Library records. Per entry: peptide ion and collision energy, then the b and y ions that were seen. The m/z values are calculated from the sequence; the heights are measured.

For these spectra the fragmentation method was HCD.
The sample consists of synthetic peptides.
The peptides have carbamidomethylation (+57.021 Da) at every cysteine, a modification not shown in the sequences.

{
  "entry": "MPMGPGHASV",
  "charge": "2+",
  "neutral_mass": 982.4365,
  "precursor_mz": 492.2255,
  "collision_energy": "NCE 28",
  "productMz": [118.086, 205.118, 229.101, 276.155, 284.148, 354.651, 360.141, 378.179, 390.170, 413.214, 417.162, 426.705, 433.686, 470.236, 567.289, 571.237, 624.310, 708.296, 755.350, 779.333, 852.403],
  "ab": [20, 100, 170, 30, 20, 180, 120, 40, 130, 30, 50, 1000, 120, 10, 160, 20, 410, 70, 320, 50, 380],
  "label": ["y1", "y2", "b2", "y3", "y6++", "b7++", "b3", "y8++", "b8++", "y4", "b4", "y9++", "b9++", "y5", "y6", "b6", "y7", "b7", "y8", "b8", "y9"]
}

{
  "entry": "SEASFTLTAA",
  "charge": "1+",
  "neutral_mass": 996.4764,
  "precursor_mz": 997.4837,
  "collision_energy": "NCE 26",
  "productMz": [217.082, 262.140, 288.119, 375.151, 375.224, 476.271, 522.219, 623.267, 736.351, 837.399, 908.436],
  "ab": [268, 322, 839, 447, 107, 286, 339, 1000, 750, 857, 518],
  "label": ["b2", "y3", "b3", "b4", "y4", "y5", "b5", "b6", "b7", "b8", "b9"]
}

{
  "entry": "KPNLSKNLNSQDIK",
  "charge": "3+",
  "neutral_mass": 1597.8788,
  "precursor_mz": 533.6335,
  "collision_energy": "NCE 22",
  "productMz": [147.113, 226.155, 260.197, 448.272, 540.314, 590.314, 668.409, 670.352, 687.373, 704.357, 726.894, 735.899, 817.441],
  "ab": [50, 10, 540, 30, 10, 20, 20, 1000, 20, 30, 50, 130, 10],
  "label": ["y1", "b2", "y2", "b8++", "b5", "y5", "b6", "b12++", "y12++", "y6", "b13++", "y13++", "y7"]
}

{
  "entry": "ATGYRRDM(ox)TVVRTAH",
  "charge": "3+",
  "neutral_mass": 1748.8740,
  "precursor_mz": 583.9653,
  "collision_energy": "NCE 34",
  "productMz": [156.077, 173.092, 227.114, 328.162, 341.703, 353.193, 410.707, 484.224, 549.278, 583.331, 601.309, 633.817, 682.399, 705.379, 783.447, 789.402, 930.483],
  "ab": [600, 167, 50, 50, 33, 100, 1000, 50, 67, 183, 33, 50, 233, 33, 133, 200, 83],
  "label": ["y1", "b2", "y2", "y3", "y6++", "b6++", "b7++", "b8++", "b5", "y5", "y10++", "b11++", "y6", "b6", "y7", "y13++", "y8"]
}

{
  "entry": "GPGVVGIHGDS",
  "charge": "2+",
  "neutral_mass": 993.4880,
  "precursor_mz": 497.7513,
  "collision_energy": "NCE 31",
  "productMz": [106.050, 155.081, 212.103, 311.171, 342.669, 359.206, 410.240, 415.157, 445.230, 469.241, 528.241, 585.263, 684.331, 717.404, 783.400, 840.421],
  "ab": [20, 450, 500, 330, 30, 20, 90, 690, 20, 260, 70, 510, 1000, 20, 100, 470],
  "label": ["y1", "b2", "b3", "b4", "y7++", "b8++", "b5", "y4", "b10++", "y10++", "y5", "y6", "y7", "b8", "y8", "y9"]
}

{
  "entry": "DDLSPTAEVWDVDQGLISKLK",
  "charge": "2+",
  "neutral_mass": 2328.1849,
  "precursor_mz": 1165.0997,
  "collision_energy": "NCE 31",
  "productMz": [147.113, 231.061, 260.197, 344.145, 388.292, 431.177, 475.324, 528.230, 588.408, 629.278, 700.315, 701.492, 750.925, 758.513, 829.357, 850.965, 886.572, 928.426, 950.015, 993.531, 1001.599, 1050.073, 1100.667, 1107.586, 1114.505, 1215.694, 1229.532, 1328.600, 1401.774, 1500.842, 1629.885, 1700.922, 1899.022],
  "ab": [57, 136, 125, 420, 91, 341, 443, 45, 205, 80, 159, 34, 23, 170, 227, 91, 386, 239, 1000, 227, 330, 102, 261, 45, 45, 443, 23, 23, 705, 284, 114, 45, 68],
  "label": ["y1", "b2", "y2", "b3", "y3", "b4", "y4", "b5", "y5", "b6", "b7", "y6", "y13++", "y7", "b8", "y15++", "y8", "b9", "y17++", "y18++", "y9", "y19++", "y10", "y20++", "b10", "y11", "b11", "b12", "y12", "y13", "y14", "y15", "y17"]
}

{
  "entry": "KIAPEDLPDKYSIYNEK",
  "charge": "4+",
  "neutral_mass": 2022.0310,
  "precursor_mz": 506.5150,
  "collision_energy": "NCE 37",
  "productMz": [147.113, 242.186, 276.155, 277.134, 313.223, 327.676, 390.198, 410.276, 419.543, 522.772, 539.319, 553.262, 580.285, 583.302, 628.812, 654.346, 666.346, 685.354, 753.378, 767.430, 916.441, 979.509, 1044.536, 1159.563],
  "ab": [200, 60, 190, 20, 520, 20, 370, 130, 90, 140, 140, 580, 80, 10, 360, 1000, 130, 20, 320, 50, 300, 10, 90, 80],
  "label": ["y1", "b2", "y2", "y4++", "b3", "b6++", "y3", "b4", "y10+++", "y8++", "b5", "y4", "y9++", "b15+++", "y10++", "b6", "y5", "y11++", "y6", "b7", "y7", "b9", "y8", "y9"]
}

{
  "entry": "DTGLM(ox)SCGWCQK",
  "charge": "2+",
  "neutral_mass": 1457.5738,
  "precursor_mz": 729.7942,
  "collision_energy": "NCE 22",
  "productMz": [147.113, 274.103, 275.171, 387.187, 435.202, 534.223, 536.704, 593.246, 621.281, 621.757, 672.281, 678.303, 781.286, 838.333, 925.365, 1024.386, 1072.401, 1242.506, 1312.475],
  "ab": [182, 364, 182, 364, 727, 455, 273, 273, 182, 818, 182, 455, 91, 364, 1000, 182, 1000, 182, 91],
  "label": ["y1", "b3", "y2", "b4", "y3", "b5", "y8++", "y9++", "y4", "y10++", "y11++", "y5", "b7", "y6", "y7", "b9", "y8", "y10", "b11"]
}